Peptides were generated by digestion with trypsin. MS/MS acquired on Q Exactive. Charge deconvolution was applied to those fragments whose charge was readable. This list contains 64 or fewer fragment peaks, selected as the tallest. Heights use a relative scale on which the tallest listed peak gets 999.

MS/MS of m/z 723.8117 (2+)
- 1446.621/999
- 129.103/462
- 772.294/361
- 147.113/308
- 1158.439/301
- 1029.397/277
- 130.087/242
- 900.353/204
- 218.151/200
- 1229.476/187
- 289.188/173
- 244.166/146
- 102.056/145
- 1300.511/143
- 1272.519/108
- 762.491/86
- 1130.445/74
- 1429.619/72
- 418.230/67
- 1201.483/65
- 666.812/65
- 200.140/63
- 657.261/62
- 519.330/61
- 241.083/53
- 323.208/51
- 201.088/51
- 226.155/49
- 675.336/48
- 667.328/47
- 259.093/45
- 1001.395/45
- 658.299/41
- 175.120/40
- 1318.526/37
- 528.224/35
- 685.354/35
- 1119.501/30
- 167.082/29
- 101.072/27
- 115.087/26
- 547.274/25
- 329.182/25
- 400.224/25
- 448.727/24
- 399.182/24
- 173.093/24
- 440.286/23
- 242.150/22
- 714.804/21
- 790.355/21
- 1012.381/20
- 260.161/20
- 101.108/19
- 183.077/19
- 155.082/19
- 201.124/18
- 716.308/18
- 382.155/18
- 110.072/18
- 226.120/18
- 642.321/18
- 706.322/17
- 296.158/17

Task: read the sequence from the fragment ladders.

Precursor m/z = 723.8117, charge = 2+, neutral mass = 1445.609 Da.

Stepping through the y ions from the C-terminus, beginning from water plus a proton (19.018):
y1 147.113: +128.095 = K
y2 218.151: +71.038 = A
y3 289.188: +71.037 = A
y4 418.230: +129.042 = E
y5 547.274: +129.044 = E
y6 675.336: +128.062 = Q
y7 790.355: +115.019 = D
From the last y ion up to MH+: 656.26 = an unread stretch

b series read N-terminus first; origin at a proton (1.007):
b(n) 399.182: +398.175 = an unread stretch
b(n) 528.224: +129.042 = E
b(n) 657.261: +129.037 = E
b(n) 772.294: +115.033 = D
b(n) 900.353: +128.059 = Q
b(n) 1029.397: +129.044 = E
b(n) 1158.439: +129.042 = E
b(n) 1229.476: +71.037 = A
b(n) 1300.511: +71.035 = A
Spacing between the final b ion and MH+ minus water: 128.09 = K

What the steps support is (398.175 Da)EEDQEEAAK; they leave the rest open.

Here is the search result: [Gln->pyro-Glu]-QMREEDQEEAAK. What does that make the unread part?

398.175: [Gln->pyro-Glu]-QMR, 398.174 by calculation
The peptide's calculated mass is 1445.609 Da.

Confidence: 99%
Assignments:
y1	147.113
y2	218.151
y3	289.188
y4	418.230
y5	547.274
y6	675.336
y7	790.355
b3	399.182
b4	528.224
b5	657.261
b6	772.294
b7	900.353
b8	1029.397
b9	1158.439
b10	1229.476
b11	1300.511
y1-H2O	129.103
y1-NH3	130.087
y2-H2O	200.140
y2-NH3	201.124
y4-H2O	400.224
y6-NH3	658.299
b3-NH3	382.155
a8	1001.395
a9	1130.445
a10	1201.483
a11	1272.519
prec-H2O++	714.804
prec	1446.621
int(EA-CO)	173.093
int(EA-H2O)	183.077
int(EA)	201.088
int(EE-H2O)	241.083
int(EE)	259.093
Q immonium	101.072
K immonium	101.108
E immonium	102.056